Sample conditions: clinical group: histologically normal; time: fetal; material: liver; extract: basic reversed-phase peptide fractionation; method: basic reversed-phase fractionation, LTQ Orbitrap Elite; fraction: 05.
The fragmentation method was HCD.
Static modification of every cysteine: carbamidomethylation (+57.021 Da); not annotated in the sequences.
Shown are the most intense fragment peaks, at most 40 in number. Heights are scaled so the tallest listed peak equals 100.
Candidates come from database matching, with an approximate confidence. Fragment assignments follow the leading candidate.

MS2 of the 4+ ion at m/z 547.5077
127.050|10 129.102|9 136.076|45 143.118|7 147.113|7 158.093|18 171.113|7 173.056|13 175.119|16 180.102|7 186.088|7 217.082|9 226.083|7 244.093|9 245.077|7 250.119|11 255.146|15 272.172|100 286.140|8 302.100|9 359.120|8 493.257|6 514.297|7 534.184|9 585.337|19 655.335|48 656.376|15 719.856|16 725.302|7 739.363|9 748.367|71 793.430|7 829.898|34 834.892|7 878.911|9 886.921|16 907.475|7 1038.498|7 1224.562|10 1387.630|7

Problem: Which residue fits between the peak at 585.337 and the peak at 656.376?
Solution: The peaks are 71.039 apart, matching alanine (A) with residue mass 71.037.

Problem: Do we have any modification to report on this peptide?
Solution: The answer is no.

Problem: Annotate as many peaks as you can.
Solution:
  175.119 y1 +R
  272.172 y2 +P
  514.297 y4 +LE
  585.337 y5 +A
  656.376 y6 +A
  793.430 y7 +H
  655.335 y12++
  719.856 y13++ +E
  748.367 y14++ +G
  829.898 y15++ +Y
  886.921 y16++ +N
  171.113 b2 +IG
  286.140 b3 +D
  158.093 y1-NH3
  255.146 y2-NH3
  739.363 y14-H2O++
  143.118 a2
  173.056 int GD
  217.082 int DE-CO
  226.083 int EN-H2O
  244.093 int EN
  245.077 int DE
  302.100 int GDE
  359.120 int DEN
  136.076 Imm-Y

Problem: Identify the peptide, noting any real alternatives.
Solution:
- IGDENYGEGSSREHAALEPR: very strong, 99%

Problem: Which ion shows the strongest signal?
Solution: For m/z 272.172, the assignment is y2: the last 2 residues (PR), charge 1+.

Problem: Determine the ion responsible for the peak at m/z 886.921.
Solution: Assignment for m/z 886.921: y16++, i.e. the last 16 residues (NYGEGSSREHAALEPR), charge 2+.

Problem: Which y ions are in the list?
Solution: y1, y2, y4, y5, y6, y7, y12, y13, y14, y15 and y16.

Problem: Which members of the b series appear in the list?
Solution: b2 and b3.